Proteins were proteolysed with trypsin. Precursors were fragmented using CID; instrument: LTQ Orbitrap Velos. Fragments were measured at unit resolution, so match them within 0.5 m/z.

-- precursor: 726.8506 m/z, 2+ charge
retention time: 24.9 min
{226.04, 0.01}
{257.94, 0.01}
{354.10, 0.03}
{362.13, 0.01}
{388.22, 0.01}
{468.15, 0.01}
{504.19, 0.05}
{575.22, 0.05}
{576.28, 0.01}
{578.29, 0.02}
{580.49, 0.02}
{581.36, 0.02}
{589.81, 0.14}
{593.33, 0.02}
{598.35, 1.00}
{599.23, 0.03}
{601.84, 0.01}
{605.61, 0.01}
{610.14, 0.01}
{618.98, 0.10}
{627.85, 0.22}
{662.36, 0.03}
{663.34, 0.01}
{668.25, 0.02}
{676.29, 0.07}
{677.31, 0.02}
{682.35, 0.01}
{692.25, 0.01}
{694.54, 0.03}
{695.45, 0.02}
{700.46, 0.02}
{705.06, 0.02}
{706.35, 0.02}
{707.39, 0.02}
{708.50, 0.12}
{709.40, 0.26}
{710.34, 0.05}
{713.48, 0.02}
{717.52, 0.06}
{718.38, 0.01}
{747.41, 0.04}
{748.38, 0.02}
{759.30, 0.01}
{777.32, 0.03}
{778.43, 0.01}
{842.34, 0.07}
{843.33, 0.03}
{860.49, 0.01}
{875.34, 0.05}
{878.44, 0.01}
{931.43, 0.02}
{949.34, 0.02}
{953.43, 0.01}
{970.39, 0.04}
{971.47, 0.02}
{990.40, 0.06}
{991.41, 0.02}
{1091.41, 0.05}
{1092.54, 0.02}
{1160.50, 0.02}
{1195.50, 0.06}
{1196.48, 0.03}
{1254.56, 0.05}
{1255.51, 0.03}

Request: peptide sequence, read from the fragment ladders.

At charge 2+, a precursor m/z of 726.8506 gives a neutral mass of 1451.687 Da.

Start at 19.018 (water plus a proton) and follow the y series from the C-terminus:
y ion 504.19: +485.17 = a gap of unknown composition
y ion 575.22: +71.03 = A
y ion 676.29: +101.07 = T
y ion 747.41: +71.12 = A
y ion 875.34: +127.93 = K/Q
y ion 990.40: +115.06 = D
y ion 1091.41: +101.01 = T
y ion 1254.56: +163.15 = Y
Difference between MH+ and the last y ion: 198.13 = a gap, perhaps P + T, or V + V

Beginning at a proton (1.007), read the b ions from the N-terminus:
b ion 578.29: +577.28 = a gap of unknown composition
b ion 777.32: +199.03 = a gap, perhaps A + K/Q

Putting the steps together: {198.13}YTD(K/Q)ATA{485.17}. This is not a full sequence.

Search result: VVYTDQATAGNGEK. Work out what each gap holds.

Gap 198.13 -> VV (198.137)
Gap 485.17 -> GNGEK (485.223)
The whole peptide comes to 1451.689 Da, against 1451.687 measured.

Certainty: 0.99
Ion assignments: 504.19 = y5; 575.22 = y6; 576.28 = y6+i; 578.29 = b5; 618.98 = y12-H2O^2; 627.85 = y12^2; 676.29 = y7; 747.41 = y8; 748.38 = y8+i; 777.32 = b7; 778.43 = b7+i; 875.34 = y9; 990.40 = y10; 991.41 = y10+i; 1091.41 = y11; 1160.50 = b12-NH3; 1254.56 = y12; 1255.51 = y12+i